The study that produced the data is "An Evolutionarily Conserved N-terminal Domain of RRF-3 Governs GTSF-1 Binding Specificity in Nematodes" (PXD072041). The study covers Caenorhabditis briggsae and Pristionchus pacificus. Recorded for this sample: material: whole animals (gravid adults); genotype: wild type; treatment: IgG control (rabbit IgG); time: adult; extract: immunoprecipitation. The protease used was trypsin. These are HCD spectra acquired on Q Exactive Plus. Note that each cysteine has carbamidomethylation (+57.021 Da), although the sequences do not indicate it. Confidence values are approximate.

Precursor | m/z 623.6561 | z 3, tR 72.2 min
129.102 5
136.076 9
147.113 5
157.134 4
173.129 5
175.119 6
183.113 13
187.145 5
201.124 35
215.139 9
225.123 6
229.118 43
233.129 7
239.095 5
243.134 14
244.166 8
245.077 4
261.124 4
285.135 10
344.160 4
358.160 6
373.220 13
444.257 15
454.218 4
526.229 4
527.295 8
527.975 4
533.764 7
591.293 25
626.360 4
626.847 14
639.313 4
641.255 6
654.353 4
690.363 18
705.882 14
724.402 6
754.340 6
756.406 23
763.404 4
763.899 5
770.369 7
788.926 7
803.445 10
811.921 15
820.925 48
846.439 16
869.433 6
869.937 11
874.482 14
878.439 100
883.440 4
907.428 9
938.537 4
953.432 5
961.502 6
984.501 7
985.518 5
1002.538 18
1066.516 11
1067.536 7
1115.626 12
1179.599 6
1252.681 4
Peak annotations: 175.119 [y1], 373.220 [y3], 444.257 [y4], 591.293 [y5], 690.363 [y6], 803.445 [y7], 874.482 [y8], 1002.538 [y9], 1115.626 [y10], 1252.681 [y11], 626.847 [y11^2], 705.882 [y13^2], 756.406 [y14^2], 820.925 [y15^2], 878.439 [y16^2], 229.118 [b2], 358.160 [b3], 754.340 [b7], 1066.516 [b10], 533.764 [b10^2], 1179.599 [b11], 527.295 [y5-64], 626.360 [y6-64], 938.537 [y9-64], 985.518 [y9-17], 724.402 [y14-64^2], 788.926 [y15-64^2], 811.921 [y15-18^2], 846.439 [y16-64^2], 869.433 [y16-18^2], 201.124 [a2], 245.077 [internal-DE], 869.937 [y16-18^2 isotope]
Match: IDETSAHLQALVM[Oxidation]APTR - confident
Calculated mass: 1867.9462 Da
Precursor error: +0.1 ppm
Matched intensity: 74%
Bonds covered: 14 of 16
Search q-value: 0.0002
Source protein: Eukaryotic initiation factor 4A (WBGene00089797, A0A454XQC8)
Protein's organism: Pristionchus pacificus
Observed mass: 1867.946 Da
Residues whose order the peaks leave open: S5-A6, P15-T16